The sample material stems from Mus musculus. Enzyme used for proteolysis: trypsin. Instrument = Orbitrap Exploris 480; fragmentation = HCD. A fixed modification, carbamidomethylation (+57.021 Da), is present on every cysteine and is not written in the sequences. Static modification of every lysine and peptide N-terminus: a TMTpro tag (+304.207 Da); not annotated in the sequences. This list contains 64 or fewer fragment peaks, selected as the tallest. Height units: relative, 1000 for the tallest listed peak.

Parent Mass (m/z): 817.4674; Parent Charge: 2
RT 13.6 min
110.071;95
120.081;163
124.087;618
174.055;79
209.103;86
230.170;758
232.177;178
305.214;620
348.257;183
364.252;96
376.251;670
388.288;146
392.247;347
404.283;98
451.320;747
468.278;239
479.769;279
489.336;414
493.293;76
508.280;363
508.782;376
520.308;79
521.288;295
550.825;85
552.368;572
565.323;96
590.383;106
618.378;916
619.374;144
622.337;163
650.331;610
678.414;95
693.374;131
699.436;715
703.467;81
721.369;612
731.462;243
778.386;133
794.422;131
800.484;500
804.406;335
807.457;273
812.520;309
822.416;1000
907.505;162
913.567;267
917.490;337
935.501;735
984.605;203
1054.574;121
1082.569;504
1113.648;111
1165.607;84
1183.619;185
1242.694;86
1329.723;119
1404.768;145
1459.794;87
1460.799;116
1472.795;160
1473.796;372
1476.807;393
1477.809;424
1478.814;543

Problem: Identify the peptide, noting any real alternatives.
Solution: SEEATLFTK (confidence 0.99)

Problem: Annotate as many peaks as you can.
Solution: 120.081 = F immonium | 305.214 = intact tag | 364.252 = a1 | 392.247 = b1 | 451.320 = y1 | 493.293 = a2 | 521.288 = b2 | 552.368 = y2 | 622.337 = a3 | 650.331 = b3 | 693.374 = a4 | 699.436 = y3 | 721.369 = b4 | 794.422 = a5 | 804.406 = b5-H2O | 812.520 = y4 | 822.416 = b5 | 907.505 = a6 | 913.567 = y5 | 917.490 = b6-H2O | 935.501 = b6 | 984.605 = y6 | 1054.574 = a7 | 1082.569 = b7 | 1113.648 = y7 | 1165.607 = b8-H2O | 1183.619 = b8 | 1242.694 = y8

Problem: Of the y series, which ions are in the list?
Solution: y1, y2, y3, y4, y5, y6, y7 and y8.